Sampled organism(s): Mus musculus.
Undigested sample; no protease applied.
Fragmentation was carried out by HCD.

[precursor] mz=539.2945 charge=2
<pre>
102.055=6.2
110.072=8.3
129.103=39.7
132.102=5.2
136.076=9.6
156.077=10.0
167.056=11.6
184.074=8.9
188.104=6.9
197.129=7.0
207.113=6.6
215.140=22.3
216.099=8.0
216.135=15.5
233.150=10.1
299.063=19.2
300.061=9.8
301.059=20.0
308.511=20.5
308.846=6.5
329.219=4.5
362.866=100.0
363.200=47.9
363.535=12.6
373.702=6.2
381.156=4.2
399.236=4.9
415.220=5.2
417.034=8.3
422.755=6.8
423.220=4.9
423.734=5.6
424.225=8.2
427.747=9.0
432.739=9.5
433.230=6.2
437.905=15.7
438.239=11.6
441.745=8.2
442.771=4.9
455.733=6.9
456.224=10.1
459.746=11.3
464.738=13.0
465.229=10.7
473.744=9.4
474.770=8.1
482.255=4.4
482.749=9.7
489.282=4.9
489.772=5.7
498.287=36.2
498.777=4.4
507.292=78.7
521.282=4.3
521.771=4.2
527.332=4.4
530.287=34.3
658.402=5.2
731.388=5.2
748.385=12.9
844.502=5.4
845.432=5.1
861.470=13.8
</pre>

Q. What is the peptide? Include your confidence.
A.
1. ELRKGM(+15.99)NTL (confidence 99%)

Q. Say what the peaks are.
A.
ion	m/z
y1	132.102
y2	233.150
y8++	474.770
b3	399.236
b4	527.332
b6	731.388
b7	845.432
b7++	423.220
b8++	473.744
y8-CH4SO++	442.771
b8-H2O++	464.738
b8-NH3++	465.229
a1	102.055
a2	215.140
precursor-CH4SO++	507.292
precursor-H2O++	530.287

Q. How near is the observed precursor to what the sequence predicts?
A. Referenced to the computed m/z of 539.2897, the error is +8.9 ppm.

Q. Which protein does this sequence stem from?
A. Cytochrome c oxidase subunit 5A, mitochondrial (Cox5a, P12787), residues 65 to 73.

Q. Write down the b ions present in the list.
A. b3, b4, b6, b7 and b8.